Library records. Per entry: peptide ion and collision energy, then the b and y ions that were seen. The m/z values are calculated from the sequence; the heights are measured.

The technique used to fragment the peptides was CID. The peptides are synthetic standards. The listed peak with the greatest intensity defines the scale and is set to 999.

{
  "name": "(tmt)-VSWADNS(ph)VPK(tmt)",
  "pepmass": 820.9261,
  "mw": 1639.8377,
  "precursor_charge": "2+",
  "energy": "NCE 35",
  "ions": [[329.239,70,"b1"],[376.276,260,"y1"],[416.271,60,"b2"],[473.328,909,"y2"],[572.397,200,"y3"],[602.350,90,"b3"],[656.810,30,"y9^2+"],[673.387,140,"b4"],[739.395,40,"y4"],[788.414,999,"b5"],[853.438,140,"y5"],[902.457,100,"b6"],[968.465,20,"y6"],[1039.502,30,"y7"],[1069.455,80,"b7"],[1168.524,30,"b8"],[1225.582,20,"y8"],[1265.577,40,"b9"],[1312.614,60,"y9"]]
}

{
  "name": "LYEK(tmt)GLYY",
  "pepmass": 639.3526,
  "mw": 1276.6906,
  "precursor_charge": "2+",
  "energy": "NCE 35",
  "ions": [[277.155,40,"b2"],[345.145,360,"y2"],[406.197,20,"b3"],[410.742,20,"b5^2+"],[458.229,60,"y3"],[467.284,130,"b6^2+"],[501.279,60,"y6^2+"],[515.250,20,"y4"],[548.816,999,"b7^2+"],[582.811,30,"y7^2+"],[763.455,80,"b4"],[820.477,50,"b5"],[872.508,60,"y5"],[933.561,619,"b6"],[1001.551,70,"y6"],[1096.624,30,"b7"]]
}

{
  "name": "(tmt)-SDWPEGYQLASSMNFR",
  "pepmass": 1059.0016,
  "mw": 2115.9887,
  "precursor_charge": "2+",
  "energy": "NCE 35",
  "ions": [[317.202,50,"b1"],[432.229,999,"b2"],[567.271,30,"y4"],[608.793,10,"y10^2+"],[618.308,390,"b3"],[637.303,10,"y11^2+"],[654.303,90,"y5"],[715.361,40,"b4"],[741.335,150,"y6"],[750.351,20,"y13^2+"],[812.372,190,"y7"],[843.391,50,"y14^2+"],[844.404,300,"b5"],[900.904,120,"y15^2+"],[901.425,90,"b6"],[925.456,270,"y8"],[1064.489,50,"b7"],[1192.547,150,"b8"],[1216.578,50,"y10"],[1273.599,370,"y11"],[1305.631,110,"b9"],[1376.668,130,"b10"],[1402.642,60,"y12"],[1463.700,40,"b11"],[1499.695,619,"y13"],[1550.732,10,"b12"],[1681.773,20,"b13"],[1685.774,659,"y14"],[1795.816,30,"b14"],[1800.801,50,"y15"],[1942.884,30,"b15"]]
}

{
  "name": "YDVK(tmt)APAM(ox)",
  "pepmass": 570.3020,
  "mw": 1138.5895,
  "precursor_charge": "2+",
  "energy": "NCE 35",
  "ions": [[166.053,40,"y1"],[237.090,50,"y2"],[279.098,30,"b2"],[334.143,599,"y3"],[378.166,20,"b3"],[381.723,10,"y5^2+"],[405.180,220,"y4"],[431.257,100,"y6^2+"],[452.260,60,"b6^2+"],[487.779,130,"b7^2+"],[488.770,20,"y7^2+"],[735.424,270,"b4"],[762.438,120,"y5"],[806.461,999,"b5"],[861.507,20,"y6"],[974.551,150,"b7"]]
}

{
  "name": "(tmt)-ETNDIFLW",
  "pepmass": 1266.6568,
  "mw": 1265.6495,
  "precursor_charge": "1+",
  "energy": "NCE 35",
  "ions": [[460.260,20,"b2"],[574.303,30,"b3"],[689.330,589,"b4"],[802.414,400,"b5"],[949.483,709,"b6"],[1062.567,999,"b7"]]
}

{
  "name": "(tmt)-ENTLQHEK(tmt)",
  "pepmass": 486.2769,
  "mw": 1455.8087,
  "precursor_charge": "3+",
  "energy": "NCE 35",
  "ions": [[321.692,754,"y3^2+"],[359.213,88,"b1"],[376.276,789,"y1"],[385.722,386,"y4^2+"],[442.264,158,"y5^2+"],[473.256,105,"b2"],[476.756,999,"b6^2+"],[505.318,841,"y2"],[541.277,473,"b7^2+"],[574.303,456,"b3"],[642.377,719,"y3"],[687.387,438,"b4"],[770.436,105,"y4"],[815.446,614,"b5"]]
}

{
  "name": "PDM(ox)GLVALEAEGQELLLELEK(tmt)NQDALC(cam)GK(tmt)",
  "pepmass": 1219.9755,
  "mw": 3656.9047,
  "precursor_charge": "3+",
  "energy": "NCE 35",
  "ions": [[629.296,182,"b6"],[700.333,91,"b7"],[777.449,272,"y5"],[867.485,91,"y11^2+"],[942.460,91,"b9"],[1013.497,91,"b10"],[1101.632,182,"y15^2+"],[1134.578,91,"y8"],[1142.540,91,"b11"],[1166.153,182,"y16^2+"],[1199.561,545,"b12"],[1230.183,182,"y17^2+"],[1258.693,818,"y18^2+"],[1323.215,182,"y19^2+"],[1358.733,272,"y20^2+"],[1423.255,636,"y21^2+"],[1441.239,91,"b24^2+"],[1479.797,545,"y22^2+"],[1515.315,999,"y23^2+"],[1564.849,545,"y24^2+"],[1621.391,91,"y25^2+"],[1641.825,182,"b28^2+"]]
}

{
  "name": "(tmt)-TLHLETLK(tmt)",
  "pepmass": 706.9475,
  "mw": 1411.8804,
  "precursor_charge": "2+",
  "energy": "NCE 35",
  "ions": [[331.218,509,"b1"],[347.726,20,"b4^2+"],[376.276,639,"y1"],[412.247,10,"b5^2+"],[416.771,150,"y5^2+"],[444.302,599,"b2"],[462.771,10,"b6^2+"],[485.300,100,"y6^2+"],[489.360,330,"y2"],[519.313,40,"b7^2+"],[541.842,40,"y7^2+"],[581.361,839,"b3"],[590.407,839,"y3"],[694.445,519,"b4"],[719.450,769,"y4"],[823.488,609,"b5"],[832.534,999,"y5"],[924.535,200,"b6"],[969.593,969,"y6"],[1037.619,220,"b7"],[1082.677,360,"y7"]]
}

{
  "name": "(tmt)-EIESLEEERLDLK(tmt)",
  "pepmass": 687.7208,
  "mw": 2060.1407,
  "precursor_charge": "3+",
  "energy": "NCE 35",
  "ions": [[359.213,90,"b1"],[376.276,150,"y1"],[437.290,180,"y5^2+"],[472.297,60,"b2"],[489.360,579,"y2"],[501.811,609,"y6^2+"],[566.332,290,"y7^2+"],[601.339,180,"b3"],[604.387,170,"y3"],[630.854,50,"y8^2+"],[672.846,170,"b9^2+"],[717.471,140,"y4"],[729.388,30,"b10^2+"],[730.912,170,"y10^2+"],[786.901,999,"b11^2+"],[795.433,100,"y11^2+"],[801.456,100,"b5"],[843.443,30,"b12^2+"],[851.975,290,"y12^2+"],[873.572,10,"y5"],[930.498,210,"b6"],[1059.541,260,"b7"],[1188.583,60,"b8"]]
}

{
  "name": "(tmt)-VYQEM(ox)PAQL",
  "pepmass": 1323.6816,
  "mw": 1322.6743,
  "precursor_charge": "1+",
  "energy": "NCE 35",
  "ions": [[428.250,40,"y4"],[492.302,80,"b2"],[575.286,20,"y5"],[620.361,270,"b3"],[704.328,10,"y6"],[749.403,869,"b4"],[832.387,919,"y7"],[896.439,999,"b5"],[993.491,40,"b6"],[995.450,150,"y8"],[1064.528,300,"b7"],[1192.587,939,"b8"]]
}